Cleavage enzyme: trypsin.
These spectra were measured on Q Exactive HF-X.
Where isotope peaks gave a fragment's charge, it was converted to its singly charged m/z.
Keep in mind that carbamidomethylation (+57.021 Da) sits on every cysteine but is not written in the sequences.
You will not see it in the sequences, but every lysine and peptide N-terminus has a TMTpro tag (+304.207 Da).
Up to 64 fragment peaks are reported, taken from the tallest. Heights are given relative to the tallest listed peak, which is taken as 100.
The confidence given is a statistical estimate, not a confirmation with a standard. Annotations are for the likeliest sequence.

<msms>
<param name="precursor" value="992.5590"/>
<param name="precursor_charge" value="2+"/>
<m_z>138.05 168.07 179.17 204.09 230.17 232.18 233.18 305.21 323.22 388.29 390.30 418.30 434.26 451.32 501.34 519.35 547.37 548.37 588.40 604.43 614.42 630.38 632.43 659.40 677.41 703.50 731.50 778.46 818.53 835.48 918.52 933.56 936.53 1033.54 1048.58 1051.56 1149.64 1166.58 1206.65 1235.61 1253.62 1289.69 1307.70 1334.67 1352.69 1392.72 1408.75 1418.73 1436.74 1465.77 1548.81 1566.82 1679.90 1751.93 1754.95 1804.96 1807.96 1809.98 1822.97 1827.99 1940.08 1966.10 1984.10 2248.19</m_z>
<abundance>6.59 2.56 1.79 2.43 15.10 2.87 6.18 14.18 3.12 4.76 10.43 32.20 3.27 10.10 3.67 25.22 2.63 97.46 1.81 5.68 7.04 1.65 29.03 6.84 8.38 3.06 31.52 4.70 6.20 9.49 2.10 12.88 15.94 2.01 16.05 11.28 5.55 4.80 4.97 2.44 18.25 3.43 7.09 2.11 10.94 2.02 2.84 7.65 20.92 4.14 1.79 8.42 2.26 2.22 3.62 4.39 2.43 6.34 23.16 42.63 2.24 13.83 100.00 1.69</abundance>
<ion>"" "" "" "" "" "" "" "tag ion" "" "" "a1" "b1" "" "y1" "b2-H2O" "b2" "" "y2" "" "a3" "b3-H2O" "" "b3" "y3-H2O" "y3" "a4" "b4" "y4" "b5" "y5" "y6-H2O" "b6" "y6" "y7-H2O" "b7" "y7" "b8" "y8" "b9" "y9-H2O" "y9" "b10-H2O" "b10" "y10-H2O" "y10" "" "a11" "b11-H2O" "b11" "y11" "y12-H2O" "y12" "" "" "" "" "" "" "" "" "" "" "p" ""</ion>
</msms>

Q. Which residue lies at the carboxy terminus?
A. Lysine, written K.

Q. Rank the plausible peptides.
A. LTIVSDDTGTEPK 0.99

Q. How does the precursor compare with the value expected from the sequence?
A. From the calculated m/z, 992.5583, an error of +0.7 ppm follows.

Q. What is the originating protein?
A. Protein AHNAK2 isoform X1 (AHNAK2, A0A9F5IB33), residues 3251 to 3263.

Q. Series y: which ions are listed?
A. y1, y2, y3, y4, y5, y6, y7, y8, y9, y10, y11 and y12.

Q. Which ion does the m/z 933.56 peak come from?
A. For m/z 933.56, the assignment is b6: the first 6 residues (LTIVSD), charge 1+.